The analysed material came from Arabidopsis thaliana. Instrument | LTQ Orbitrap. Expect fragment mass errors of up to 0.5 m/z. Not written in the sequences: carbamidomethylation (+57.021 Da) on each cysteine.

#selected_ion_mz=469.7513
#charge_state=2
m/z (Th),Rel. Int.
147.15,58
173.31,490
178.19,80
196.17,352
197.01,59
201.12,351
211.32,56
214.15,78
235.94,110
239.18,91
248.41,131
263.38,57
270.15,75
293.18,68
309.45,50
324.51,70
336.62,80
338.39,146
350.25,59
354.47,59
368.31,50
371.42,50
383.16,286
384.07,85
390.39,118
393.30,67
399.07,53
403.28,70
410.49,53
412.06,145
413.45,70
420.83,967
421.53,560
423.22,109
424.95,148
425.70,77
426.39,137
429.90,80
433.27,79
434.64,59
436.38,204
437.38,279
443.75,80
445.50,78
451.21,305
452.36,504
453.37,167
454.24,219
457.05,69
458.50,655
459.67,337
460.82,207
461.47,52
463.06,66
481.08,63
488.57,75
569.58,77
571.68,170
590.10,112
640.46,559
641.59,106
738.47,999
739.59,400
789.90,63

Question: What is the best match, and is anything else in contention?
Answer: SLS(+79.97)IPITK
Match probability: 99%

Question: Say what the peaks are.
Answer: y1 = 147.15, y2 = 248.41, y4 = 458.50, y5 = 571.68, y6 = 738.47, y7^2 = 426.39, b2 = 201.12, b3 = 368.31, y6-H3PO4 = 640.46, b3-H3PO4 = 270.15, b3-H2O = 350.25, a2 = 173.31, precursor-H3PO4^2 = 420.83, y6-H3PO4 iso1 = 641.59, y6 iso1 = 739.59

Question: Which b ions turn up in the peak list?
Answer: b2 and b3.

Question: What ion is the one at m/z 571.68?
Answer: m/z 571.68 is identified as y5, representing the last 5 residues (IPITK), charge 1+.

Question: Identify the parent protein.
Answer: UDP-rhamnose/UDP-galactose transporter 4 (URGT4, Q8RWW7), residues 316 to 323.

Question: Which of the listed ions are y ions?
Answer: y1, y2, y4, y5, y6 and y7.